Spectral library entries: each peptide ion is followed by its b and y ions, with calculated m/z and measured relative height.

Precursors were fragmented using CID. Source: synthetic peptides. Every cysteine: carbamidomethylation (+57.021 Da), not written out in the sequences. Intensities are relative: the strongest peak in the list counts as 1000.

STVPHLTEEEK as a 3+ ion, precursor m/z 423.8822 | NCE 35
138.58 [1] y2^2 / 147.11 [3] y1
189.09 [84] b2 / 203.10 [1] y3^2
261.64 [6] b5^2 / 276.16 [60] y2
288.16 [6] b3 / 318.15 [6] y5^2
318.18 [6] b6^2 / 368.70 [1] b7^2
374.69 [34] y6^2 / 385.21 [1] b4
405.20 [5] y3 / 433.22 [1] b8^2
443.22 [145] y7^2 / 491.75 [599] y8^2
497.75 [17] b9^2 / 522.27 [6] b5
534.24 [8] y4 / 541.28 [1000] y9^2
562.27 [5] b10^2 / 635.29 [33] y5
635.35 [33] b6 / 736.40 [1] b7
748.37 [18] y6 / 865.44 [1] b8
885.43 [5] y7 / 982.48 [3] y8
994.48 [1] b9

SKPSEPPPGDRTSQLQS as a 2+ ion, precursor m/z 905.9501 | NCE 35
313.19 [5] b3 / 347.19 [5] y3
400.22 [2] b4 / 439.22 [2] b9^2
475.25 [16] y4 / 496.24 [4] y9^2
529.26 [138] b5 / 544.77 [26] y10^2
562.28 [5] y5 / 574.79 [7] b11^2
593.30 [46] y11^2 / 625.31 [13] b12^2
626.31 [23] b6 / 641.82 [496] y12^2
663.33 [6] y6 / 706.34 [19] y13^2
723.37 [17] b7 / 732.86 [21] b14^2
789.40 [161] b15^2 / 798.39 [999] y15^2
819.43 [167] y7 / 820.42 [61] b8
853.43 [279] b16^2 / 862.43 [90] y16^2
877.44 [9] b9 / 934.46 [8] y8
991.48 [3] y9 / 992.47 [82] b10
1088.53 [73] y10 / 1148.57 [6] b11
1185.59 [116] y11 / 1249.62 [13] b12
1282.64 [1000] y12 / 1336.65 [3] b13
1411.68 [24] y13 / 1464.71 [4] b14
1498.71 [20] y14 / 1577.79 [5] b15
1595.77 [52] y15

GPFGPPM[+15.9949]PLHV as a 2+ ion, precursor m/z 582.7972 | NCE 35
255.15 [99] y2 / 302.15 [133] b3
306.66 [2] y5^2 / 355.19 [13] y6^2
359.17 [309] b4 / 368.23 [5] y3
403.72 [394] y7^2 / 432.23 [65] y8^2
456.22 [75] b5 / 465.28 [292] y4
505.76 [135] y9^2 / 524.26 [437] b10^2
553.28 [22] b6 / 554.29 [82] y10^2
612.32 [25] y5 / 700.31 [200] b7
709.37 [169] y6 / 797.37 [4] b8
806.42 [1000] y7 / 863.44 [590] y8
910.45 [116] b9 / 1010.51 [136] y9
1047.51 [5] b10

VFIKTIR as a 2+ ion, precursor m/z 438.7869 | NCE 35
175.12 [48] y1 / 247.14 [452] b2
259.18 [13] y4^2 / 288.20 [40] y2
295.19 [1] b5^2 / 315.72 [366] y5^2
360.23 [67] b3 / 389.25 [873] y3
389.25 [873] y6^2 / 488.32 [10] b4
517.35 [604] y4 / 589.37 [16] b5
630.43 [1000] y5 / 702.45 [21] b6
777.50 [48] y6

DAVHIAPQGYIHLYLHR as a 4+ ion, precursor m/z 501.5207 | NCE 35
142.43 [1] y3^3 / 175.12 [5] y1
187.07 [29] b2 / 212.10 [1] b4^2
213.13 [7] y3^2 / 234.47 [1] y5^3
268.64 [4] b5^2 / 280.16 [1] y6^3
286.14 [5] b3 / 304.16 [62] b6^2
312.18 [4] y2 / 317.86 [4] y7^3
351.21 [10] y5^2 / 352.69 [33] b7^2
372.21 [17] y8^3 / 391.22 [29] y9^3
416.72 [176] b8^2 / 419.74 [17] y6^2
423.20 [18] b4 / 425.26 [11] y3
433.90 [4] y10^3 / 434.89 [4] b12^3
445.23 [57] b9^2 / 466.25 [1000] y11^3
476.28 [44] y7^2 / 489.93 [31] y12^3
526.94 [12] b14^3 / 536.28 [42] b5
557.81 [76] y8^2 / 564.64 [3] b15^3
573.31 [57] y14^3 / 583.30 [5] b11^2
586.32 [409] y9^2 / 588.33 [14] y4
606.34 [231] y15^3 / 607.32 [489] b6
610.32 [10] b16^3 / 650.35 [73] y10^2
651.83 [29] b12^2 / 698.88 [222] y11^2
701.41 [11] y5 / 704.37 [19] b7
708.38 [4] b13^2 / 734.40 [9] y12^2
789.91 [3] b14^2 / 790.94 [16] y13^2
832.43 [7] b8 / 838.47 [3] y6
859.47 [1] y14^2 / 889.45 [8] b9
914.98 [1] b16^2 / 951.55 [1] y7
1052.52 [1] b10

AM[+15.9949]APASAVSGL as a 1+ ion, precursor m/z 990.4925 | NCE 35
276.16 [1] y3 / 290.12 [10] b3
375.22 [11] y4 / 387.17 [15] b4
446.26 [15] y5 / 458.21 [124] b5
533.29 [50] y6 / 545.24 [107] b6
604.33 [5] y7 / 616.28 [363] b7
701.38 [862] y8 / 715.34 [1000] b8
772.42 [483] y9 / 802.38 [460] b9
859.40 [302] b10 / 919.46 [9] y10

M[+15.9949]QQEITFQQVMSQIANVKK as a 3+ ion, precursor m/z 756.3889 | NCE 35
275.21 [18] y2 / 276.10 [104] b2
280.18 [2] y5^2 / 336.72 [3] y6^2
374.28 [15] y3 / 404.16 [77] b3
444.27 [21] y8^2 / 488.32 [58] y4
509.79 [50] y9^2 / 533.20 [81] b4
559.32 [99] y10^2 / 559.36 [99] y5
623.35 [22] y11^2 / 646.29 [99] b5
672.44 [60] y6 / 687.38 [78] y12^2
747.33 [68] b6 / 760.92 [24] y13^2
800.50 [37] y7 / 811.44 [592] y14^2
867.98 [448] y15^2 / 887.53 [102] y8
894.40 [22] b7 / 932.50 [715] y16^2
996.53 [1000] y17^2 / 1018.57 [201] y9
1022.46 [26] b8 / 1061.03 [59] b18^2
1117.64 [47] y10 / 1150.52 [13] b9
1245.70 [25] y11 / 1249.59 [17] b10
1373.76 [9] y12 / 1380.63 [6] b11
1467.66 [3] b12 / 1520.83 [1] y13
1595.72 [1] b13 / 1621.87 [1] y14
1708.80 [1] b14 / 1734.96 [2] y15
1779.84 [2] b15

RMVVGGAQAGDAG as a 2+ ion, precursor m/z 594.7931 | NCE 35
262.10 [23] y3 / 288.15 [23] b2
319.12 [29] y4 / 336.19 [5] b7^2
387.22 [158] b3 / 390.16 [160] y5
400.22 [32] b8^2 / 435.73 [146] b9^2
464.25 [71] b10^2 / 486.29 [342] b4
518.22 [113] y6 / 521.76 [914] b11^2
543.31 [269] b5 / 557.28 [1000] b12^2
589.26 [2] y7 / 600.33 [21] b6
646.28 [23] y8 / 671.37 [168] b7
703.30 [154] y9 / 799.42 [279] b8
802.37 [145] y10 / 870.46 [234] b9
901.44 [24] y11 / 927.48 [76] b10
1032.48 [1] y12 / 1042.51 [97] b11

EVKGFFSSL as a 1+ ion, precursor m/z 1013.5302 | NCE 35
306.17 [7] y3 / 357.21 [34] b3
414.23 [43] b4 / 453.23 [37] y4
561.30 [222] b5 / 600.30 [9] y5
657.32 [86] y6 / 708.37 [398] b6
785.42 [1000] y7 / 795.40 [227] b7
882.44 [451] b8 / 884.49 [385] y8